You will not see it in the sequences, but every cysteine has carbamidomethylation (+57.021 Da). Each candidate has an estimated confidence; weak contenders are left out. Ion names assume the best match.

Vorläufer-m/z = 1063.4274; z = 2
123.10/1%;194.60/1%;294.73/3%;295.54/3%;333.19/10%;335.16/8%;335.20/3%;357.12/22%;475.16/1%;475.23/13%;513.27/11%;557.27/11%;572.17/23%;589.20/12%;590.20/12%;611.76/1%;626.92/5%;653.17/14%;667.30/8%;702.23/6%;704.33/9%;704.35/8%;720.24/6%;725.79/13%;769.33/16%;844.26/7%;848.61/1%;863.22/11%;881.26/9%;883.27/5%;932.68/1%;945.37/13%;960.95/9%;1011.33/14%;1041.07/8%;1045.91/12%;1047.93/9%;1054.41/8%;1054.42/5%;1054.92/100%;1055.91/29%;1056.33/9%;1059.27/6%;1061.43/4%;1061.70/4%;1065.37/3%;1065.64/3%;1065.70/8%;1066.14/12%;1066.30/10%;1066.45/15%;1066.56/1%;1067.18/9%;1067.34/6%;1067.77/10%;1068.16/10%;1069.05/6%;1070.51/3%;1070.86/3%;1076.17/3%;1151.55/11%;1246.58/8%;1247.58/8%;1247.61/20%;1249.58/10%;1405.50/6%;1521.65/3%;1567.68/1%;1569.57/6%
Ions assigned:
333.19 y3
475.16 b4
557.27 y5
572.17 b5-NH3
589.20 b5
702.23 b6-H2O
704.35 y6
720.24 b6
769.33 y13²⁺
1054.42 parent-H2O²⁺
1054.92 parent-NH3²⁺
1246.58 y11
1247.58 y11 13C
1405.50 b12-NH3
1569.57 b13
Possible sequences:
1. QGCENMCPSMNLFSHGTR | 0.80
2. something unlisted | 0.20

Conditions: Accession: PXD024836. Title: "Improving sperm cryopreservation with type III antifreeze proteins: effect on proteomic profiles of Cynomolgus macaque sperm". Recorded for this sample: organism: Macaca fascicularis; material: sperm. For digestion, trypsin was used. Spectra from timsTOF Pro.